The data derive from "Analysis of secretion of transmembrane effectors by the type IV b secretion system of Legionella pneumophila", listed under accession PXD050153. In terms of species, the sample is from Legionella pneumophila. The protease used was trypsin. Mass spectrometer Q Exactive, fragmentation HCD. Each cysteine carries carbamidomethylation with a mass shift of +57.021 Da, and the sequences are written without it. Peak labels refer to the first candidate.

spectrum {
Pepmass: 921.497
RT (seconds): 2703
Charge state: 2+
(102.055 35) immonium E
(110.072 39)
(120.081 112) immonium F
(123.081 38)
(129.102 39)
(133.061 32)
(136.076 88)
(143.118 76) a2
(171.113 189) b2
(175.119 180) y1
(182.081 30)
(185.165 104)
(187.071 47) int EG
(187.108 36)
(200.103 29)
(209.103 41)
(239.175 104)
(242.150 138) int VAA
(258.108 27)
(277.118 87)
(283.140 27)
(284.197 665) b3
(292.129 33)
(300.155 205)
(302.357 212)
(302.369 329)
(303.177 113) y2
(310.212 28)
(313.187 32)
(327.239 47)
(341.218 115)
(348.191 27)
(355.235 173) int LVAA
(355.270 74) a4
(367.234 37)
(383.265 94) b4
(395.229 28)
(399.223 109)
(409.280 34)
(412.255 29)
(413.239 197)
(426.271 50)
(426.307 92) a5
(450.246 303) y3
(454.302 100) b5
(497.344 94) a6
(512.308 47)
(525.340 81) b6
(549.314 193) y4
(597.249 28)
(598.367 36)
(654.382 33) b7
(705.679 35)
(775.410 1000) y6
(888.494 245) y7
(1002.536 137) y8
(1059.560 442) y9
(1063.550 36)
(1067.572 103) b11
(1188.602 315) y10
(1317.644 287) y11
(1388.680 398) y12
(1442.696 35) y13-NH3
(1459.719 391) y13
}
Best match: GLLVAAEEGNLPEVFQR
Conf.: 0.99
PTMs: none; Calculated monoisotopic mass: 1840.9683 Da; Cleavages seen: 14 of 16; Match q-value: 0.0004; Measured neutral mass: 1840.979 Da; Order not fixed by the main ion series: G1-L2, P12-E13